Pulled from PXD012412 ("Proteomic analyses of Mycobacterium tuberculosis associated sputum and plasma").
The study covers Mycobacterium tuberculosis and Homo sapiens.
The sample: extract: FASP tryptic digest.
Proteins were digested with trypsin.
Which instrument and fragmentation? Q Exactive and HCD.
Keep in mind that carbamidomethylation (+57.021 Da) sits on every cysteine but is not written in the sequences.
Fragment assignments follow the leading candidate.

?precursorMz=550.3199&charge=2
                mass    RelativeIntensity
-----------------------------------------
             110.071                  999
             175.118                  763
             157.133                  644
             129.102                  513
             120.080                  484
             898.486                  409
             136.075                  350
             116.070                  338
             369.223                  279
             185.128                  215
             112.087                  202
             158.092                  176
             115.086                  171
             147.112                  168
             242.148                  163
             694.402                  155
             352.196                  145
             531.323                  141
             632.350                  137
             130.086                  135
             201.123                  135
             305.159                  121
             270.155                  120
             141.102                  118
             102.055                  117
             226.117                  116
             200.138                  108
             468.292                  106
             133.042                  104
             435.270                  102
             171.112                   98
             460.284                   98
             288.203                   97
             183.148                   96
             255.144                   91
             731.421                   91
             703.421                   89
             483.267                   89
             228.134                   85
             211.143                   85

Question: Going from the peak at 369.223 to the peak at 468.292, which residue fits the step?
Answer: The distance between the peaks is 99.069, which fits the residue mass of valine (V), 99.068.

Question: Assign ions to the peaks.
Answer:
y1	175.118
y3	369.223
y4	468.292
b2	185.128
b3	242.148
b6	632.350
b7	731.421
y1-NH3	158.092
y2-NH3	255.144
y3-NH3	352.196
y6-NH3	694.402
y8-NH3	898.486
a2	157.133
a7	703.421
internal IG	171.112
imm(R-NH3)	112.087
imm(F)	120.080

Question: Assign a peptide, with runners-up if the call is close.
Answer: AIGFSRVPPR (0.99)